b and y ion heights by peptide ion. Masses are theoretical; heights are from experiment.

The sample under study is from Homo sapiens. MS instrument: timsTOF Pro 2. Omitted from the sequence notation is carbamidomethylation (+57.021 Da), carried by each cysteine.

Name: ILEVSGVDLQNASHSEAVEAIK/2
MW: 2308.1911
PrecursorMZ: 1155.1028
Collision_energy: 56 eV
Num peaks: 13
356.218 100 b3+
559.345 40 y5+
599.340 72 b6+
630.382 66 y6+
698.408 34 b7+
813.435 28 b8+
983.516 69 y9+
1070.548 54 y10+
1141.585 9 y11+
1255.628 51 y12+
1326.690 9 b13+
1496.770 54 y14+
1611.797 9 y15+

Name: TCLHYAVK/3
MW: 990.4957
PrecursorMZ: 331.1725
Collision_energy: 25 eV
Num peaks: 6
246.181 58 y2+
309.174 100 y5++
480.282 62 y4+
512.229 62 b4+
617.341 35 y5+
730.425 46 y6+

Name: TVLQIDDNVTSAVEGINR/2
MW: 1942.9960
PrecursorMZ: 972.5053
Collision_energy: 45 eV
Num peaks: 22
402.246 77 y3+
442.266 100 b4+
459.267 87 y4+
555.350 57 b5+
588.310 89 y5+
670.377 68 b6+
687.378 44 y6+
758.416 50 y7+
785.404 67 b7+
845.448 70 y8+
899.447 19 b8+
946.495 82 y9+
998.515 74 b9+
1045.564 44 y10+
1159.607 36 y11+
1274.634 71 y12+
1356.701 34 b13+
1389.661 51 y13+
1485.743 17 b14+
1502.745 22 y14+
1542.765 18 b15+
1655.849 56 b16+

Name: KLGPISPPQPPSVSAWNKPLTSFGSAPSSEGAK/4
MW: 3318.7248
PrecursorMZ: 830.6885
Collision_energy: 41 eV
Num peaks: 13
275.171 75 y3+
459.774 59 b9++
578.278 100 y6+
596.377 75 b6+
675.331 22 y7+
746.368 68 y8+
839.426 42 y17++
918.541 47 b9+
991.547 35 b19++
1201.603 62 y24++
1244.173 67 b24++
1287.689 68 b25++
1371.734 67 b27++

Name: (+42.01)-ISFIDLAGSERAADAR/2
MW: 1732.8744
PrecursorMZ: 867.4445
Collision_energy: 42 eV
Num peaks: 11
503.286 66 b4+
618.313 68 b5+
731.397 70 b6+
788.401 23 y7+
802.435 45 b7+
859.456 100 b8+
875.433 37 y8+
932.454 49 y9+
946.488 36 b9+
1003.492 51 y10+
1116.576 64 y11+

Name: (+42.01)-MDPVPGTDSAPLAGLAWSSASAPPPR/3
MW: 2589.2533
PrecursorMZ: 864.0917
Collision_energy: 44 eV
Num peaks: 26
289.085 27 b2+
369.224 35 y3+
386.138 50 b3+
466.277 100 y4+
485.206 53 b4+
528.267 52 y10++
537.314 37 y5+
582.259 4 b5+
624.346 58 y6+
684.357 44 y14++
695.383 55 y7+
740.328 9 b7+
740.899 14 y15++
782.416 41 y8+
789.425 36 y16++
868.460 16 y18++
869.448 52 y9+
1053.534 68 y22++
1055.527 32 y10+
1103.069 23 y23++
1126.564 21 y11+
1151.595 30 y24++
1239.648 7 y12+
1296.670 37 y13+
1367.707 16 y14+
1480.791 20 y15+

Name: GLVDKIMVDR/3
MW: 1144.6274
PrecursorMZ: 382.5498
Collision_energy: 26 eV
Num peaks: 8
389.214 39 y3+
438.734 59 y7++
488.268 57 y8++
520.255 84 y4+
633.339 100 y5+
757.428 47 b7+
761.434 33 y6+
876.461 74 y7+

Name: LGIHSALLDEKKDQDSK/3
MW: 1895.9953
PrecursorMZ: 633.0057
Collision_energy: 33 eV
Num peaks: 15
403.250 100 b8++
421.256 62 b4+
489.249 62 y8++
508.288 32 b5+
579.325 29 b6+
589.332 49 b11++
603.304 61 y10++
692.409 57 b7+
710.893 49 b13++
720.352 23 y6+
738.881 92 y13++
805.493 52 b8+
807.410 60 y14++
832.436 67 b15++
920.520 37 b9+

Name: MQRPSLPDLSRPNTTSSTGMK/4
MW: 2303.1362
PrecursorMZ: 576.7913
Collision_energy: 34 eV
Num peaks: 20
278.153 23 y2+
300.650 31 b5++
335.175 35 y3+
416.207 30 b3+
436.222 44 y4+
523.254 32 y5+
600.292 100 b5+
610.286 23 y6+
633.809 40 y12++
690.351 43 y13++
711.334 19 y7+
713.376 99 b6+
747.865 48 y14++
796.391 86 y15++
797.412 39 b14++
925.456 47 b8+
944.975 25 y18++
1023.026 30 y19++
1023.478 31 y10+
1266.611 47 y12+